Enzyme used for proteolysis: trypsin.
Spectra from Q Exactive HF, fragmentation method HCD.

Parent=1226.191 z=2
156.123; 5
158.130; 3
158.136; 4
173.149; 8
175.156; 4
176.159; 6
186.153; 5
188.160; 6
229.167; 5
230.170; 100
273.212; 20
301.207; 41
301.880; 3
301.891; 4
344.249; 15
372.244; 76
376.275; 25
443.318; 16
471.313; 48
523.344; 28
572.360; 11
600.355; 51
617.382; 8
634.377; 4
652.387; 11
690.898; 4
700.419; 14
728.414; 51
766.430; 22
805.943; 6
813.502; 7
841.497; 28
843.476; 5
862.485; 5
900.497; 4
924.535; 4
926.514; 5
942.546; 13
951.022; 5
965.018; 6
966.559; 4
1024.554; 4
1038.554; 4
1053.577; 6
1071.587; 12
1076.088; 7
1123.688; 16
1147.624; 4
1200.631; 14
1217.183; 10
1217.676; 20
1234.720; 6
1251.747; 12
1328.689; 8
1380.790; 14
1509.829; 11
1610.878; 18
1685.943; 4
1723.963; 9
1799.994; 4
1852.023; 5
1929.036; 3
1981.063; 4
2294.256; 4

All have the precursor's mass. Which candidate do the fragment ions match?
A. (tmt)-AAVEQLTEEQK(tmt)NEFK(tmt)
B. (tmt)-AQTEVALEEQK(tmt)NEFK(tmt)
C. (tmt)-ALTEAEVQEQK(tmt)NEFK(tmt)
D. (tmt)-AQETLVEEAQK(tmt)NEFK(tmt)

Answer: A

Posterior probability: 99%
Fragment annotation: 230.170: intact tag, 372.244: b2, 600.355: b4, 728.414: b5, 471.313: b3, 301.207: b1, 841.497: b6, 523.344: y2, 376.275: y1, 766.430: y4, 1217.676: precursor-17^2+, 273.212: a1, 1610.878: y9, 1123.688: y5, 443.318: a3, 344.249: a2, 1200.631: b9, 700.419: a5, 1380.790: y7, 942.546: b7, 1071.587: b8, 1251.747: y6, 652.387: y3, 572.360: a4, 1509.829: y8, 1217.183: precursor-18^2+, 1723.963: y10, 1328.689: b10, 813.502: a6, 1076.088: y14^2+, 1234.720: y6-17, 965.018: b13^2+, 805.943: y9^2+, 1053.577: b8-18, 862.485: y10^2+, 926.514: y11^2+, 843.476: b11^2+, 1852.023: y11, 900.497: b12^2+, 690.898: y7^2+, 1981.063: y12, 634.377: y3-18, 1799.994: b12, 1685.943: b11, 1038.554: b14^2+, 924.535: b7-18, 1929.036: b13